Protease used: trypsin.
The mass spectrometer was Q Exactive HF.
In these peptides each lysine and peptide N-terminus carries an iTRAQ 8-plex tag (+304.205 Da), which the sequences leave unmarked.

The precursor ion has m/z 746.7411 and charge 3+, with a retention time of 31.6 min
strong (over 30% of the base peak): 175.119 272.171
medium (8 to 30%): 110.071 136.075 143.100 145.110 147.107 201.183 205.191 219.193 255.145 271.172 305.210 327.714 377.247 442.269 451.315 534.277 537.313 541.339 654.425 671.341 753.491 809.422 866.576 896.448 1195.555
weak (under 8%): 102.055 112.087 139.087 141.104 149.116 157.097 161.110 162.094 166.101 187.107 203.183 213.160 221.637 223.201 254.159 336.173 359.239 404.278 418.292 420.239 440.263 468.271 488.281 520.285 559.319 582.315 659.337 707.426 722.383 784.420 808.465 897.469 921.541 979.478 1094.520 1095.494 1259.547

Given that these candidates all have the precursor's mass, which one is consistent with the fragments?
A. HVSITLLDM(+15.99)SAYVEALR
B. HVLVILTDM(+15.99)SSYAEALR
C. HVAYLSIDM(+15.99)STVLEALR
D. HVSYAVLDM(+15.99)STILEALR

B, peptide HVLVILTDM(+15.99)SSYAEALR. The b and y ion matches total 7 for A, 17 for B, 7 for C and 7 for D.

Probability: 99%
Ions assigned:
  175.12 y1
  110.07 immonium H
  442.27 b1
  753.49 b4
  327.71 b3²⁺
  541.34 b2
  654.43 b3
  305.21 intact tag
  136.08 immonium Y
  896.45 y8
  271.17 b2²⁺
  1195.56 y11-CH4SO
  377.25 b4²⁺
  809.42 y7
  866.58 b5
  559.32 y5
  359.24 y3
  722.38 y6
  979.48 y9-CH4SO
  221.64 b1²⁺
  488.28 y4
  102.06 immonium E
  1259.55 y11
  112.09 immonium R-NH3
Another precursor seems to contribute: DNHLLGTFDLTGIPPAPR (3+), giving y2 272.17, y4 440.26, y5 537.31, b3 671.34, b4 784.42, y8 808.47